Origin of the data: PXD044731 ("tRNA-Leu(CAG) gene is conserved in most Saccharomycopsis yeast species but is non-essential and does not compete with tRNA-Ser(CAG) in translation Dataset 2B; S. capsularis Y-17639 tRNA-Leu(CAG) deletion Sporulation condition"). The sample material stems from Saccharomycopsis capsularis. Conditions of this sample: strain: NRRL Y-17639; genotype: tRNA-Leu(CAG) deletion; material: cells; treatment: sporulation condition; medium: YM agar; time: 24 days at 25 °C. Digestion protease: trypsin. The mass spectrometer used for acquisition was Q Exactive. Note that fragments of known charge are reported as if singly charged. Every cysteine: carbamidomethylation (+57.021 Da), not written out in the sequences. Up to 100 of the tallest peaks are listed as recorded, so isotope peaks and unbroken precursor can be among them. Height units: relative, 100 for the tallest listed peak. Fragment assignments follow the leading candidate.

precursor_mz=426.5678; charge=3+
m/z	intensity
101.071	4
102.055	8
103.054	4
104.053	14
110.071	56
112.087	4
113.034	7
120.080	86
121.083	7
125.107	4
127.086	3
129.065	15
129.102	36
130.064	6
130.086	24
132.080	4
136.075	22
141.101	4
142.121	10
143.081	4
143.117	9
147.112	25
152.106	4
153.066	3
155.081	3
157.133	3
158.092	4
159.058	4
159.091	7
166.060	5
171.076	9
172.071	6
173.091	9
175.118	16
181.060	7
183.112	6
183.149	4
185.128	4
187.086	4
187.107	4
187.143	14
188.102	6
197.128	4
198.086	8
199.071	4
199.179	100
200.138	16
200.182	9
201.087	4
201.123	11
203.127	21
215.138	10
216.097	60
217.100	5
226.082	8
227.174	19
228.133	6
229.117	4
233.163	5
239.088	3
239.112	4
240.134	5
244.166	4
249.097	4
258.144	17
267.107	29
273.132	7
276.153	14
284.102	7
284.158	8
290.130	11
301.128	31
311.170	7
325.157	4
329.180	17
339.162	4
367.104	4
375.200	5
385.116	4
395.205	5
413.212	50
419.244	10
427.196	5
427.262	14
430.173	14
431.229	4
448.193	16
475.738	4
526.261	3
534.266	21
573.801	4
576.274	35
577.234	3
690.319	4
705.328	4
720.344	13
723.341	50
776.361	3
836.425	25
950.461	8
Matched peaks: 147.112 (y1 +K); 276.153 (y2 +E); 413.212 (y3 +H); 576.274 (y4 +Y); 723.341 (y5 +F); 836.425 (y6 +L); 950.461 (y7 +N); 475.738 (y7++); 526.261 (y8++ +T); 227.174 (b2 +LL); 129.102 (y1-H2O); 130.086 (y1-NH3); 258.144 (y2-H2O); 395.205 (y3-H2O); 705.328 (y5-H2O); 573.801 (y9-H2O++); 199.179 (a2); 187.143 (internal LT-CO); 188.102 (internal TN-CO); 197.128 (internal LT-H2O); 198.086 (internal TN-H2O); 200.138 (internal NL-CO); 215.138 (internal LT); 216.097 (internal TN); 228.133 (internal NL); 239.112 (internal HE-CO); 249.097 (internal HE-H2O); 267.107 (internal HE); 273.132 (internal YH-CO); 301.128 (internal YH); 311.170 (internal LTN-H2O); 329.180 (internal LTN); 375.200 (internal NLF); 430.173 (internal YHE); 448.193 (internal FYH); 577.234 (internal FYHE); 102.055 (Imm-E); 110.071 (Imm-H); 120.080 (Imm-F); 136.075 (Imm-Y); 121.083 (Imm-F 13C); 200.182 (a2 13C); 217.100 (internal TN 13C)
Leading candidate: LLTNLFYHEK (confidence 0.99)
Calculated mass: 1276.6816 Da
Precursor error: -0.0 ppm
Bond coverage: 8 of 9